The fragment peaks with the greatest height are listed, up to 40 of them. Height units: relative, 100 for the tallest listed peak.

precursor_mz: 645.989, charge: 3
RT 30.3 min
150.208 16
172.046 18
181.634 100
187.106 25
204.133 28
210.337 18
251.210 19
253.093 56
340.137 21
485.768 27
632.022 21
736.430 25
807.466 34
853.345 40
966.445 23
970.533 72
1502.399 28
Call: DHGDVSNQLYAK[Carbamidomethyl]YAIGK 25%; else DHGDVSNQLYAKYAIGK[Carbamidomethyl] 10%
Annotation under the best match:
187.106	y2-NH3
204.133	y2
253.093	b2
485.768	y8 2+
736.430	y6
807.466	y7
853.345	b8
966.445	b9
970.533	y8

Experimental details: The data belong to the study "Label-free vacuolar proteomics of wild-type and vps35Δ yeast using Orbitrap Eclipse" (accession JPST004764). organism=Saccharomyces cerevisiae. Recorded for this sample: strain: BY4741; material: isolated vacuoles; genotype: vps35 deletion; time: stationary phase. The protease used was trypsin. The mass spectrometer used was Orbitrap Eclipse, with HCD as the fragmentation method.